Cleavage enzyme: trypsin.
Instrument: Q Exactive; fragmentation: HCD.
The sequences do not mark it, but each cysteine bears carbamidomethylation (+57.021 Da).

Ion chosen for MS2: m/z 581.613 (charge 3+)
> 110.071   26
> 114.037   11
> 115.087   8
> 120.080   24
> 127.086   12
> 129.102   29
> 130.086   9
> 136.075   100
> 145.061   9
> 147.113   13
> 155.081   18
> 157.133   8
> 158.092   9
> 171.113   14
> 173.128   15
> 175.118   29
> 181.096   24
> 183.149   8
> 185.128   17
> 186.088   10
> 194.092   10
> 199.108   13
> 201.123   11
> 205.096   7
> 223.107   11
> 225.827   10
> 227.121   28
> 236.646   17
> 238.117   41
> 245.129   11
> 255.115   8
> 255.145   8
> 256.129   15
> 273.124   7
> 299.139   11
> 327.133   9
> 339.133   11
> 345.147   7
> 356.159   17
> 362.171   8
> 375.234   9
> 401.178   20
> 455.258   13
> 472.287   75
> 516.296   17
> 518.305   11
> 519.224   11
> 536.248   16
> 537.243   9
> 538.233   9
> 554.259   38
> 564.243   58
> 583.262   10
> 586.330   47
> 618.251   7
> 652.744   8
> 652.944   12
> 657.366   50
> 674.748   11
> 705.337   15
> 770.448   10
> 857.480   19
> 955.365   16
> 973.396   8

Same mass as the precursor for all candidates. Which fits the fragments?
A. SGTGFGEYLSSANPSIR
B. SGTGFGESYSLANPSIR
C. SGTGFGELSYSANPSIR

Choice B, SGTGFGESYSLANPSIR. b and y ions with a match: 7 for A, 10 for B and 7 for C.

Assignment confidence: very strong
Fragment assignments:
120.080: immonium F
136.075: immonium Y
145.061: b2
158.092: y1-NH3
175.118: y1
236.646: y4^2
375.234: y3
455.258: y4-NH3
472.287: y4
586.330: y5
618.251: b7-H2O
657.366: y6
770.448: y7
857.480: y8
973.396: b10